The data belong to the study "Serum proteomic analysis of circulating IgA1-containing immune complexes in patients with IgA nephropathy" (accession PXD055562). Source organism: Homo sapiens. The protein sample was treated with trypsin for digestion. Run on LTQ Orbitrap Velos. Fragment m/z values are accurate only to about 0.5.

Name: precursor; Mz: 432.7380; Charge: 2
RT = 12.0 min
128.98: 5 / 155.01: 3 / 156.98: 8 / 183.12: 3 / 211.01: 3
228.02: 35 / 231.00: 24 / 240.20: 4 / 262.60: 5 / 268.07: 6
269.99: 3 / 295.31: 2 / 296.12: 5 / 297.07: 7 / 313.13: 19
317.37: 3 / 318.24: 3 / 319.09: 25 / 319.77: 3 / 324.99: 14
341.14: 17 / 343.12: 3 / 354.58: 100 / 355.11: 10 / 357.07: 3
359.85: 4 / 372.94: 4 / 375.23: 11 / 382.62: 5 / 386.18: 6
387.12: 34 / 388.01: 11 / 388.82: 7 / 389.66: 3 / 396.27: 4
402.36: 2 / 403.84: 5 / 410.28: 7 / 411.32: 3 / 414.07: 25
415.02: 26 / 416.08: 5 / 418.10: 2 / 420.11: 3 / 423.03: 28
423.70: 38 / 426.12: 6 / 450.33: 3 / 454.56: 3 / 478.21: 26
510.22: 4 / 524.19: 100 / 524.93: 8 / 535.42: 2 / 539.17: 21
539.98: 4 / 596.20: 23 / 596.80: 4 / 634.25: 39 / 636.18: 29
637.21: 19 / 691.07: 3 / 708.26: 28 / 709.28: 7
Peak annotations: y2 (231.00), y3 (387.12), y4 (524.19), y5 (637.21), y5++ (319.09), y6 (708.26), y6++ (354.58), b2 (156.98), b3 (228.02), b4 (341.14), b5 (478.21), b6 (634.25), a2 (128.98), a4 (313.13), precursor-H2O++ (423.70), y3 iso1 (388.01), y6 iso1 (709.28)
Leading candidate: GVALHRPD (99%)
Molecular formula: C37H61N13O11
Explained intensity: 61%
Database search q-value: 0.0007
Measured neutral mass: 863.461 Da